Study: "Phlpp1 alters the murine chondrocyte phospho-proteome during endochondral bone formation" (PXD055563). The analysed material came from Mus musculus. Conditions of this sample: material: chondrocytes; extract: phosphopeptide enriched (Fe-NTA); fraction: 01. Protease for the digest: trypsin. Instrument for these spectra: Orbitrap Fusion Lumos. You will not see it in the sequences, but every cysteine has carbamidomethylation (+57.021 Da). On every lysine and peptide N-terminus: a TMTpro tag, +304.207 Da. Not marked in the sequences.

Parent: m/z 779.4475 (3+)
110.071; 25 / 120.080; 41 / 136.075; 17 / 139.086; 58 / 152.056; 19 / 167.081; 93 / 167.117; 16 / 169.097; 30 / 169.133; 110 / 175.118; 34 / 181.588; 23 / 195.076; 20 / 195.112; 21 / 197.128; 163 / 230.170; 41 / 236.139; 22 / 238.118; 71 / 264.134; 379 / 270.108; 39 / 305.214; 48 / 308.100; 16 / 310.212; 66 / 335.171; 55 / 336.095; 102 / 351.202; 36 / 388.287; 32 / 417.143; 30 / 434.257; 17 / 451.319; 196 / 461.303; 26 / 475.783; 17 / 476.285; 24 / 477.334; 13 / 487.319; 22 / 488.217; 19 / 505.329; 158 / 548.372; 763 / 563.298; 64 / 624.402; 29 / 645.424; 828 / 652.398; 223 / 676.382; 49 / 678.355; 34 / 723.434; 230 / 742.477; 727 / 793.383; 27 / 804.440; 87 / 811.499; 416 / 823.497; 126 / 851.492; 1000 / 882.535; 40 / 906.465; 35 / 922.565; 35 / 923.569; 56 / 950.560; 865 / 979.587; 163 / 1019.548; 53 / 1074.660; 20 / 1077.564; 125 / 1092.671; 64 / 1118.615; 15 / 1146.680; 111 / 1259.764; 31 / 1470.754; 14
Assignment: TVFAGAVPVLPAS[+79.9663]PPPK, very high
Modified residues: phosphorylation on S13
Molecular formula: C95[13C]14H177N20[15N]4O29P
Calculated monoisotopic mass: 2335.3202 Da
Error: +0.2 ppm
Bond coverage: 11 of 16
From protein: Epidermal growth factor receptor substrate 15-like 1 (Eps15l1, Q60902)
Location: 217-233
Observed mass: 2335.321 Da
Order not fixed by the main ion series: T1-V2, G5-A6, P8-V9, P11-S13
Assigned peaks:
120.08 → imm. F
167.12 → PP-CO internal
169.10 → PA internal
169.13 → VP-CO internal
195.11 → PP internal
197.13 → VP internal
305.21 → cleaved tag
310.21 → PVL internal
336.10 → PAS[+79.9663] internal
451.32 → y1
477.33 → a2
487.32 → b2-H2O
505.33 → b2
548.37 → y2
624.40 → a3
645.42 → y3
652.40 → b3
723.43 → b4
742.48 → y4
811.50 → y5-H3PO4
823.50 → a6
851.49 → b6
882.54 → y6-H3PO4
922.57 → a7
950.56 → b7
979.59 → y7-H3PO4
1077.56 → y7
1092.67 → y8-H3PO4
1146.68 → b9
1259.76 → b10